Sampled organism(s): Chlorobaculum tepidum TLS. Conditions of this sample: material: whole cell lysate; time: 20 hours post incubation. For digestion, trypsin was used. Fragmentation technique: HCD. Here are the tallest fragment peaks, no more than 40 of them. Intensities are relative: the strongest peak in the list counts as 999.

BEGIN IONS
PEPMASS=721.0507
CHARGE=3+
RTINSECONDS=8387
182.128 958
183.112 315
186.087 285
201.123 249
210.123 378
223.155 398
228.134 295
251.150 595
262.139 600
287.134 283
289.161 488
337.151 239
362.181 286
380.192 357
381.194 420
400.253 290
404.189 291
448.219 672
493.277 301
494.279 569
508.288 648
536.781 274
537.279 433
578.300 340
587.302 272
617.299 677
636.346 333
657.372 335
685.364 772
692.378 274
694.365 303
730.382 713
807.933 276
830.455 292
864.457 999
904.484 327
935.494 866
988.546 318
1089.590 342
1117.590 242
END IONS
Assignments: 262.139 y2 +DK, 448.219 y3 +W, 988.546 y8, 1089.590 y9 +T, 228.134 b2 +QV, 864.457 b9, 935.494 b10 +A, 536.781 b11++ +H, 587.302 b12++ +T, 694.365 b14++ +LT, 807.933 b16++ +VQ, 210.123 b2-H2O, 537.279 b6-H2O, 636.346 b7-H2O, 578.300 b12-H2O++, 685.364 b14-H2O++, 183.112 TV-H2O internal, 201.123 TV internal
Potential peptides: {"QVGNVGVLD[Dehydrated]AHTLTVQVWDK": "less likely"}
Precursor neutral mass: 2160.130 Da